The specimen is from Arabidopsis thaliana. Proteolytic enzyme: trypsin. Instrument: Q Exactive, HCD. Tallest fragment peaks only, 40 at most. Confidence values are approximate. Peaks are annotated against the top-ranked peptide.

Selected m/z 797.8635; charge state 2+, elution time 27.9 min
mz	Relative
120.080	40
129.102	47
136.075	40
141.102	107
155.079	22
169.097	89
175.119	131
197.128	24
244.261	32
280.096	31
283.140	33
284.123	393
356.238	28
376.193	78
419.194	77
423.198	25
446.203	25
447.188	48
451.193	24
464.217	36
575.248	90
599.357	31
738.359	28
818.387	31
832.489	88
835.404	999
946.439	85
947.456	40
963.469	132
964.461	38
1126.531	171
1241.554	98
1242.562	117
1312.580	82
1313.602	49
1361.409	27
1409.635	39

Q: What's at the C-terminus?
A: R = arginine.

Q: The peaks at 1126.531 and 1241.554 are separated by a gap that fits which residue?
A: The residue mass of aspartate (D) is 115.027, which matches the gap of 115.023.

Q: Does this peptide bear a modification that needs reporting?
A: The answer is no.

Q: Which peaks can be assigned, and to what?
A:
175.12  y1
376.19  y4
738.36  y7
835.40  y8
963.47  y9
1126.53  y10
1241.55  y11
1312.58  y12
1409.64  y13
283.14  b4
818.39  y8-NH3
946.44  y9-NH3
451.19  b6-H2O
141.10  int AP-CO
169.10  int AP
284.12  int PAD
447.19  int PADY
575.25  int PADYQ
120.08  immonium F
136.08  immonium Y
1242.56  y11 iso1

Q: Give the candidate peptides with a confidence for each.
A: GGAPADYQPSFQGSGR
Estimated confidence: high

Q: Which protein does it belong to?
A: Small ribosomal subunit protein eS10x (RPS10C, Q9LTF2), residues 144 to 159; number of other genes with the same peptide: 2.